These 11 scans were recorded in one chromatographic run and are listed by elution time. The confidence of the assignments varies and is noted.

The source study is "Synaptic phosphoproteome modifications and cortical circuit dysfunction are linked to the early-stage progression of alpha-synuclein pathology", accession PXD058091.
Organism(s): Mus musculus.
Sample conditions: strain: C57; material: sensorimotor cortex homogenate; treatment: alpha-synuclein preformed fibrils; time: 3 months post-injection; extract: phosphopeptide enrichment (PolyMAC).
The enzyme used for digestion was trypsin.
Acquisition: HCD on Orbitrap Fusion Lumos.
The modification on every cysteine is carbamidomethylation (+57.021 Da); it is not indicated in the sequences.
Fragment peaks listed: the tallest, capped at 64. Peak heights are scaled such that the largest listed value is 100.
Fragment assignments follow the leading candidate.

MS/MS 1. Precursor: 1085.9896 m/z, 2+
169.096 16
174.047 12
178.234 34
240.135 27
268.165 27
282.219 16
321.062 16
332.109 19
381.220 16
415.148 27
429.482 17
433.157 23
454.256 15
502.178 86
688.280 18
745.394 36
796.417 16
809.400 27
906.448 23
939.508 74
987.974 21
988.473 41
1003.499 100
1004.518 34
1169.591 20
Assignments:
ion	m/z
y3 +PHK	381.220
y7	809.400
y8 +P	906.448
y9 +P	1003.499
b3 +(+42.01)-SSD	332.109
b4 +T	433.157
b7 +SPA	688.280
y7-CH4SO	745.394
y9-CH4SO	939.508
b4-H2O	415.148
b5-H2O	502.178
int(PA)	169.096
int(PAV)	268.165
Proposed peptides:
1) (+42.01)-SSDTSPAVVTT(+79.97)PPPPSM(+15.99)PHK (prob. 0.70)
2) (+42.01)-SSDTSPAVVT(+79.97)TPPPPSM(+15.99)PHK (prob. 0.15)
Localization is not certain.

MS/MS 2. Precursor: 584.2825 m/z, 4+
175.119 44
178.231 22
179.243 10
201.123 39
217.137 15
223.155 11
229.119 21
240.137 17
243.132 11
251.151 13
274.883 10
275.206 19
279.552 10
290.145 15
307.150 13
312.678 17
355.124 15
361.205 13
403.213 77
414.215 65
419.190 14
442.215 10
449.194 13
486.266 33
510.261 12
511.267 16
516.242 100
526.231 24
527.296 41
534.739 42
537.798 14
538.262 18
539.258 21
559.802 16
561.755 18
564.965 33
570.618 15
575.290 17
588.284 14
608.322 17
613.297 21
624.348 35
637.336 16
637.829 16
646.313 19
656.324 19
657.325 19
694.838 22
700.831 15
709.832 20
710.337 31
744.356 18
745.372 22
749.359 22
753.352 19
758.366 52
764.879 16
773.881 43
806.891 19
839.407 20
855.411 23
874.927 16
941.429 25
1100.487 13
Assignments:
ion	m/z
y1 +R	175.119
y2 +D	290.145
y3 +E	419.190
y4 +P	516.242
y5 +P	613.297
y5++	307.150
b3 +LYH	414.215
b4 +L	527.296
b5 +P	624.348
b5++	312.678
b6++ +P	361.205
y7-H3PO4	753.352
y9-H3PO4	941.429
y14-H3PO4++	709.832
y15-H3PO4++	758.366
y16-H3PO4++	806.891
y17-H3PO4++	855.411
int(YHLP)	511.267
int(PSVGPH)	575.290
y14-H3PO4++ M+1	710.337
Proposed peptides:
1) LYHLPPPSVGPHSTAS(+79.97)PPEDR (prob. 0.85)

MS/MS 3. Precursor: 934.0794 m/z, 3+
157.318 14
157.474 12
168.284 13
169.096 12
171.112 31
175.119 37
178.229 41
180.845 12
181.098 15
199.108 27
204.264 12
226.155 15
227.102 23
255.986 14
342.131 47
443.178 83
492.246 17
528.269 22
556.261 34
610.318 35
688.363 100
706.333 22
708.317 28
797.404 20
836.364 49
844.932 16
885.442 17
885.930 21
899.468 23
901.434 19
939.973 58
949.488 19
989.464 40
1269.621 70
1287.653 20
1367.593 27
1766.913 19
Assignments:
ion	m/z
y1 +R	175.119
y4 +TSE	492.246
y6 +PV	688.363
y11	1367.593
b2 +TP	199.108
b4 +ED	443.178
b5 +I	556.261
y11-H3PO4	1269.621
y17-H3PO4++	939.973
b2-H2O	181.098
a2	171.112
a5	528.269
int(KP)	226.155
int(PE)	227.102
int(PED)	342.131
int(PPEGTK)	610.318
Proposed peptides:
1) TPEDIST(+79.97)PPEGTKPCLQT(+79.97)PVTSER (prob. 0.75)
2) TPEDIS(+79.97)TPPEGTKPCLQT(+79.97)PVTSER (prob. 0.15)
Localization is not certain.

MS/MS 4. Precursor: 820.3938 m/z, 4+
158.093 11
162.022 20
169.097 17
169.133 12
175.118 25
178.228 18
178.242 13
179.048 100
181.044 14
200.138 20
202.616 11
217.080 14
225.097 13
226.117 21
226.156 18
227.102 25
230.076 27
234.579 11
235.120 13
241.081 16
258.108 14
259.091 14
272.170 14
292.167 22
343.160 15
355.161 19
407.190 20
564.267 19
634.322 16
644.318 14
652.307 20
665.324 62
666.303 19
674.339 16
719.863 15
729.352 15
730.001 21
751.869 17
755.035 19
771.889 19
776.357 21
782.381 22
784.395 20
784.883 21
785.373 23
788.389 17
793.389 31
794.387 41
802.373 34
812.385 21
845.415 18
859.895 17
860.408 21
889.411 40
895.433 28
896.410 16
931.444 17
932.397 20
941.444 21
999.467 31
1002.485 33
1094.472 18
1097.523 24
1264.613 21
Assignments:
ion	m/z
y1 +R	175.118
y5	564.267
y6 +T	665.324
y7 +H	802.373
y8 +S	889.411
y9 +L	1002.485
y17++	941.444
b2 +YK	292.167
b3 +D	407.190
b5 +NI	634.322
y1-NH3	158.093
b11-H2O	1264.613
int(DNI)	343.160
Proposed peptides:
1) YKDNIIATS(+79.97)PVDSNHQQATLLSHTSSSQR (prob. 0.70)
2) YKDNIIAT(+79.97)SPVDSNHQQATLLSHTSSSQR (prob. 0.10)
Localization is not certain.

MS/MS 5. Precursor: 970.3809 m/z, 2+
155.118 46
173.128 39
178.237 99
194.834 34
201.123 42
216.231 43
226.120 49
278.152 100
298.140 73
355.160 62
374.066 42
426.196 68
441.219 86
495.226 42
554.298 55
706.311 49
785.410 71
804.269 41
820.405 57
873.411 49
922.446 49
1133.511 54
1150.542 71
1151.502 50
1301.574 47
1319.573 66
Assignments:
ion	m/z
y2 +MK	278.152
y3 +Y	441.219
y4 +I	554.298
y6 +HE	820.405
y9 +SEN	1150.542
y9-NH3	1133.511
b3-H3PO4	298.140
b4-H3PO4	355.160
b5-H3PO4	426.196
Proposed peptides:
1) S(+79.97)LDGAS(+79.97)VSENHEIYMK (prob. 0.55)
2) S(+79.97)LDGASVS(+79.97)ENHEIYMK (prob. 0.30)
3) SLDGAS(+79.97)VS(+79.97)ENHEIYMK (prob. 0.10)
Localization is not certain.

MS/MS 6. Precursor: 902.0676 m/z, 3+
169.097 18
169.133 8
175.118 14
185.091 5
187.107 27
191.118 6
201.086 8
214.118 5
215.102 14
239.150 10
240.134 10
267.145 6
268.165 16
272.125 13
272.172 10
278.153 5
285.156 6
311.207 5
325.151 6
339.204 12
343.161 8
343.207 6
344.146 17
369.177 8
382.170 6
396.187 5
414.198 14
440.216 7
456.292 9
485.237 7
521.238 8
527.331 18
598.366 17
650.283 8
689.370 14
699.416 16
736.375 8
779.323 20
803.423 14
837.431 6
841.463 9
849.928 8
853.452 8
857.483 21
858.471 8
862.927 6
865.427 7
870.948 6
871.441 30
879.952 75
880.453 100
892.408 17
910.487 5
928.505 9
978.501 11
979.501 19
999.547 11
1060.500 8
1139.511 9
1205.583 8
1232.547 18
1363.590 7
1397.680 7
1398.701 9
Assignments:
ion	m/z
y1 +R	175.118
y3 +PA	343.207
y4 +L	456.292
y5 +A	527.331
y6 +A	598.366
y7 +T	699.416
y15	1397.680
b3 +AFY	382.170
b13-H3PO4	1363.590
a2	191.118
Proposed peptides:
1) AFYGS(+79.97)EEDEAKGPGSEEAATAALPAR (prob. 0.40)
2) AFYGSEEDEAKGPGS(+79.97)EEAATAALPAR (prob. 0.35)
3) AFY(+79.97)GSEEDEAKGPGSEEAATAALPAR (prob. 0.15)
Localization is not certain.

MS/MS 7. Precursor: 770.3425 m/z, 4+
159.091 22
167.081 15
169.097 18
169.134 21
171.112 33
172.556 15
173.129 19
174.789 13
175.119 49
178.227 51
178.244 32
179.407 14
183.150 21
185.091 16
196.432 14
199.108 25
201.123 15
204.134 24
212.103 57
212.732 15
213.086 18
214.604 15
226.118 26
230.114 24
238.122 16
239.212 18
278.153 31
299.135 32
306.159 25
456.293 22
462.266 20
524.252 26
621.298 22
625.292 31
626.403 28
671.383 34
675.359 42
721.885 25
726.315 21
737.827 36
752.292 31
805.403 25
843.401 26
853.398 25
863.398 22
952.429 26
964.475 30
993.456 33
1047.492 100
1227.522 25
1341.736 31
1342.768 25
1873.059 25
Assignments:
ion	m/z
y1 +R	175.119
y2 +M	306.159
y5 +SVE	621.298
y9	1047.492
y9++	524.252
b13++	737.827
W immonium	159.091
Proposed peptides:
1) TGTWS(+79.97)PERGPPIDMPNSQPNSQSVEMR (prob. 0.45)
2) T(+79.97)GTWSPERGPPIDMPNSQPNSQSVEMR (prob. 0.10)
3) TGT(+79.97)WSPERGPPIDMPNSQPNSQSVEMR (prob. 0.05)
Localization is not certain.

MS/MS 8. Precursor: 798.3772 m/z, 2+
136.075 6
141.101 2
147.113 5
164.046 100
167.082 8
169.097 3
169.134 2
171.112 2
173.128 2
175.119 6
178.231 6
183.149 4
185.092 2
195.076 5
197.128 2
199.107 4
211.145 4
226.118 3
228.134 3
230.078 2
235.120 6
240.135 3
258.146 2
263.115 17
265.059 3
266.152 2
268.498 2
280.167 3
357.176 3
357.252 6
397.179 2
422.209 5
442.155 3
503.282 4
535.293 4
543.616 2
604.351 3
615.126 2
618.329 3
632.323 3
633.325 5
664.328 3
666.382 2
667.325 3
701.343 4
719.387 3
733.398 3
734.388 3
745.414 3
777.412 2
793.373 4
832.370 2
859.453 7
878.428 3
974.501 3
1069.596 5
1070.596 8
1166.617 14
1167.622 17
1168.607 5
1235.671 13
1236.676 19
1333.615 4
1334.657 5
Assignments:
ion	m/z
y1 +K	147.113
y3 +M(+15.99)Q	422.209
y4 +I	535.293
b2 +LP	211.145
y2-NH3	258.146
a2	183.149
Proposed peptides:
1) LPEEFNMAEIM(+15.99)QK (prob. 0.45)
2) LPEEFNMAELM(+15.99)QK (prob. 0.45)
The I/L forms fit the peaks equally well.

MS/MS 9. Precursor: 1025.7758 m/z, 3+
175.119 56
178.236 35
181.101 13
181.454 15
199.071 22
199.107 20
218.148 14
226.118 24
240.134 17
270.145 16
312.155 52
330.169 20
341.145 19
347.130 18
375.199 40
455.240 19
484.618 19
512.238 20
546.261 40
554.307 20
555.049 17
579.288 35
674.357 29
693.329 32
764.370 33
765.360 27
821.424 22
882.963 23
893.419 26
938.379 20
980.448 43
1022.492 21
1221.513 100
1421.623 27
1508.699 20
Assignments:
ion	m/z
y1 +R	175.119
y3 +AE	375.199
y5 +GF	579.288
y6 +N	693.329
y7 +A	764.370
y8 +E	893.419
y9 +S	980.448
b3 +ESL	330.169
y12-H3PO4	1221.513
y14-H3PO4	1421.623
b2-H2O	199.071
b3-H2O	312.155
b5-NH3	512.238
int(GPDA)	341.145
Proposed peptides:
1) ESLAQGPDAATADELSSLGS(+79.97)DSEANGFAER (prob. 0.85)

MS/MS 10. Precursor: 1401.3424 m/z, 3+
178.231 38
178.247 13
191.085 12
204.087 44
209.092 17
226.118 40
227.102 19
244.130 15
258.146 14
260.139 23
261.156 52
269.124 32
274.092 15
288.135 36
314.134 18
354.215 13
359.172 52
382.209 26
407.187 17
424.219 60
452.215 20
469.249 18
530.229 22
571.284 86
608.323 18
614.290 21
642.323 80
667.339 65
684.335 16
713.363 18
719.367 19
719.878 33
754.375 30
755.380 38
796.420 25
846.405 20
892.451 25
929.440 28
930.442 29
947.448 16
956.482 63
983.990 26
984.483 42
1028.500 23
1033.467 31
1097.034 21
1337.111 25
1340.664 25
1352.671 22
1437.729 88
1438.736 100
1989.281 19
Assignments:
ion	m/z
y2 +NK	261.156
y3 +Y	424.219
y4 +F	571.284
y5 +A	642.323
y8 +SNI	956.482
y12	1340.664
y13 +P	1437.729
y13++	719.367
y27++	1438.736
b2 +TW	288.135
b3 +A	359.172
b8	846.405
b9 +T	947.448
y2-NH3	244.130
y3-NH3	407.187
y14-NH3++	754.375
y18-H2O++	983.990
y18-NH3++	984.483
y20-NH3++	1097.034
b6-H2O	614.290
b7-H2O	713.363
b9-H2O	929.440
b10-H2O	1028.500
a2	260.139
int(PE-H2O)	209.092
int(PQ)	226.118
int(PE)	227.102
int(AVS)	258.146
int(PGN)	269.124
int(PES)	314.134
int(PGNL)	382.209
int(PQPE)	452.215
b9-H2O M+1	930.442
Proposed peptides:
1) TWAVSSVDTVLS(+79.97)PTSPGNLPQPESFSPPSSISNIAFYNK (prob. 0.40)
2) TWAVSSVDTVLSPTSPGNLPQPESFS(+79.97)PPSSISNIAFYNK (prob. 0.25)
3) TWAVSSVDTVLSPTS(+79.97)PGNLPQPESFSPPSSISNIAFYNK (prob. 0.10)
4) TWAVSSVDTVLSPTSPGNLPQPES(+79.97)FSPPSSISNIAFYNK (prob. 0.10)
Localization is not certain.

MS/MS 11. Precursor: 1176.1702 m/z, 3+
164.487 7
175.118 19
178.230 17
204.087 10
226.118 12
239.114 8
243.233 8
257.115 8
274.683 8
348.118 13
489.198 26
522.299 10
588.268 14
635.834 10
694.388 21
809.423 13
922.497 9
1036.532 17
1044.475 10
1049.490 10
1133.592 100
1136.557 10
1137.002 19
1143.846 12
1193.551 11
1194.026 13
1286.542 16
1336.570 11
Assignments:
ion	m/z
y1 +R	175.118
y4 +SLF	522.299
y6 +TA	694.388
y7 +D	809.423
y8 +I	922.497
y9 +N	1036.532
y10 +P	1133.592
y11++ +H	635.834
b2 +(+42.01)-VD	257.115
y20-NH3++	1137.002
y21-NH3++	1193.551
b4-H3PO4	489.198
b5-H3PO4	588.268
int(TH)	239.114
Proposed peptides:
1) (+42.01)-VDYS(+79.97)VWDHIEVSDDEDETHPNIDTASLFR (prob. 0.75)
2) (+42.01)-VDYSVWDHIEVS(+79.97)DDEDETHPNIDTASLFR (prob. 0.10)
Localization is not certain.